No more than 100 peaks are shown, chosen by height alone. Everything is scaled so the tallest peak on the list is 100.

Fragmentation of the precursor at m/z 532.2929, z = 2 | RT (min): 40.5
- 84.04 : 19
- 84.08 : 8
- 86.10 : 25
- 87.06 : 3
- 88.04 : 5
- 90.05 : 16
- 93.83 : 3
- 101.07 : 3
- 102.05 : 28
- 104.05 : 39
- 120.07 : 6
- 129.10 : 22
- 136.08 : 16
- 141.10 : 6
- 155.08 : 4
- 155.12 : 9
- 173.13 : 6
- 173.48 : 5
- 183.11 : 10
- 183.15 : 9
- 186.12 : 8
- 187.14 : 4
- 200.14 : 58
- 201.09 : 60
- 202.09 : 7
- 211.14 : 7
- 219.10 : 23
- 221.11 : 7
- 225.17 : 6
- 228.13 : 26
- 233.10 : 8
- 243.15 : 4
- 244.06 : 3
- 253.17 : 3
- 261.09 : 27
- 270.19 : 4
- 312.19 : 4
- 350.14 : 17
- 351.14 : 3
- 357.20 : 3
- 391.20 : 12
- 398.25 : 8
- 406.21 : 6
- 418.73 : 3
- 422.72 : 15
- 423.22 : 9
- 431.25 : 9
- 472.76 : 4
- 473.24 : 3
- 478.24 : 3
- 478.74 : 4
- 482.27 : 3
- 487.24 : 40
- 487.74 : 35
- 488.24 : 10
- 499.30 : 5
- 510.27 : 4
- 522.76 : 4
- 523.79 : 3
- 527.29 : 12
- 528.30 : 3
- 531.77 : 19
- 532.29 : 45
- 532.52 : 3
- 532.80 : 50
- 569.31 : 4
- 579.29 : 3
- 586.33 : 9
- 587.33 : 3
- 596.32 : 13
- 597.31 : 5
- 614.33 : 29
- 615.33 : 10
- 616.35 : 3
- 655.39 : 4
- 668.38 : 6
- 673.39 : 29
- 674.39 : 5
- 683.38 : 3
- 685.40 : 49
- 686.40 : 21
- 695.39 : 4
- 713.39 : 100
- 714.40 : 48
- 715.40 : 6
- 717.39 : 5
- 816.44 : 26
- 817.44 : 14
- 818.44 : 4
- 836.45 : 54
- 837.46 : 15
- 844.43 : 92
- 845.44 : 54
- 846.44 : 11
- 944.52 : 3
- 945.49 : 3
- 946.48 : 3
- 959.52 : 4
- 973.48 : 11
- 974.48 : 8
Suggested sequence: NLYGGKPITT
ID confidence: 95%
Elemental formula: C48H78N12O15
Mass error: +0.3 ppm
Share of listed intensity explained: 25%
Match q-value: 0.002
Species: Homo sapiens
Neutral mass: 1062.571 Da
Order not fixed by the main ion series: N1-L2, G4-K6, P7-I8
Marked peaks: [(84.08, "K-NH3 immonium"), (86.10, "L/I immonium"), (87.06, "a1"), (102.05, "y1-H2O"), (120.07, "y1"), (136.08, "Y immonium"), (200.14, "a2"), (221.11, "y2"), (228.13, "b2"), (243.15, "int GGK"), (312.19, "int PIT"), (391.20, "b3"), (406.21, "int YGGK"), (418.73, "y8(2+)"), (431.25, "y4"), (472.76, "b9(2+)"), (532.29, "p(2+)"), (673.39, "y7"), (674.39, "y7 iso1"), (836.45, "y8"), (837.46, "y8 iso1"), (944.52, "b9")]
Probable co-eluting peptide: RLQESVMEA (2+, m/z 531.77): y1 90.05, y2 219.10, b2 270.19, y3 350.14, b3 398.25, b4 527.29, b5 614.33, b6 713.39, b7 844.43, b8 973.48

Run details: Organism of origin: Homo sapiens. Recorded for this sample: run type: fraction series; strain: SK-N-MC expressing HLA-A*02:01; material: cells; health: Ewing sarcoma; treatment: interferon gamma; dose: 100 IU/mL; time: 24 h; extract: HLA class I peptides (bb7.2 immunoprecipitation); fraction: 3. No protease was added before measurement. The peptide ions were fragmented by HCD; the mass spectrometer was Orbitrap Fusion.